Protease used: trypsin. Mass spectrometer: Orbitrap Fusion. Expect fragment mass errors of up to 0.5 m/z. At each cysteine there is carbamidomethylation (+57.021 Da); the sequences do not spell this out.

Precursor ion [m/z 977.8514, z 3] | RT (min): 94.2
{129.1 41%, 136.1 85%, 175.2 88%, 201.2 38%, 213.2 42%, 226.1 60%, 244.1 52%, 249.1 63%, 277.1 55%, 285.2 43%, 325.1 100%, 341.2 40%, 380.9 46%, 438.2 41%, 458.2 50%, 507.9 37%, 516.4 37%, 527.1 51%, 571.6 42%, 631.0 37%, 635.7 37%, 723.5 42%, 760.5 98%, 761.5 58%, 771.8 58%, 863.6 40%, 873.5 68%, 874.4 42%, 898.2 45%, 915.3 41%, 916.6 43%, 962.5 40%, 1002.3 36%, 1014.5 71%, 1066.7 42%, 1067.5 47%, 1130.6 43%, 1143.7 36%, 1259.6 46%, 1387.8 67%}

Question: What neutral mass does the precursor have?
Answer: Mass (neutral) 2930.532 Da, computed as (m/z − 1.00728) × 3.

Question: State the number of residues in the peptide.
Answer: 29 amino acid residues.

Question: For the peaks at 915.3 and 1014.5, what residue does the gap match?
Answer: A gap of 99.2 fits valine (V), residue mass 99.1.

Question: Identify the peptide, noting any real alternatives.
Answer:
  VADKIEAGMVFVNAVGAEGAELPFGGVKR (prob. 99%)

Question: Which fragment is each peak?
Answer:
- 175.2: y1
- 285.2: y2-H2O
- 380.9: y7^2
- 458.2: b9^2
- 507.9: b10^2
- 516.4: y5
- 631.0: b12^2
- 723.5: b14^2
- 760.5: y7
- 761.5: y7 isotope
- 873.5: y8
- 874.4: y8 isotope
- 915.3: b9
- 1014.5: b10
- 1130.6: y11
- 1259.6: y12
- 1387.8: y14